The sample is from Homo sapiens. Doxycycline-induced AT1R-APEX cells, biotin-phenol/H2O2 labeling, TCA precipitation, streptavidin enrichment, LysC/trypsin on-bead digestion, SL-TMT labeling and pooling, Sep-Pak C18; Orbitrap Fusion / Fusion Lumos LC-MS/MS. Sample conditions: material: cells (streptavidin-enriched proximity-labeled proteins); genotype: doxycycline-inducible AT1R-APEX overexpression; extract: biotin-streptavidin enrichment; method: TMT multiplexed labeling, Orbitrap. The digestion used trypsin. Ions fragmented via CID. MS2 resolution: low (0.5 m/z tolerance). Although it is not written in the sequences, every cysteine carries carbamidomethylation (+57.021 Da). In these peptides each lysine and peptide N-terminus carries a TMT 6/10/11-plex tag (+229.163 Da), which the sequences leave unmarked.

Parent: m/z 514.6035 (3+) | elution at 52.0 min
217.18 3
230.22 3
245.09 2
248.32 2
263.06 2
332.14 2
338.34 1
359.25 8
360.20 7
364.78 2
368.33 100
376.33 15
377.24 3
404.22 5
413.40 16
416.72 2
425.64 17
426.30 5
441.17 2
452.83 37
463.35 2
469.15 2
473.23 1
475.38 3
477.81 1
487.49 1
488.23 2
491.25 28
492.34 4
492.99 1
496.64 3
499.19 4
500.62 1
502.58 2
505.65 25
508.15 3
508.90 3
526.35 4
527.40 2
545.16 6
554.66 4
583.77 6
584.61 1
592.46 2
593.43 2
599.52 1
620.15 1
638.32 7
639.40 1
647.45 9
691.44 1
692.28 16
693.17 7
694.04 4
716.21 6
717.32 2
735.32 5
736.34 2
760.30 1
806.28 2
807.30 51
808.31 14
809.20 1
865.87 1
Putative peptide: DEAFDPFDK
Conf.: very strong
Modified residues: only the fixed ones; Formula: C65[13C]8H106N12[15N]2O22; Monoisotopic mass: 1540.7815 Da; Cleavages seen: 6 of 8; Organism: Homo sapiens
Fragment ions:
  368.33 y4++
  376.33 y1
  377.24 y1 M+1
  404.22 b5++
  425.64 y5++
  452.83 b6++
  491.25 y2
  492.34 y2 M+1
  499.19 y6++
  545.16 b3
  583.77 b8++
  638.32 y3
  639.40 y3 M+1
  692.28 b4
  693.17 b4 M+1
  735.32 y4
  736.34 y4 M+1
  807.30 b5
  808.31 b5 M+1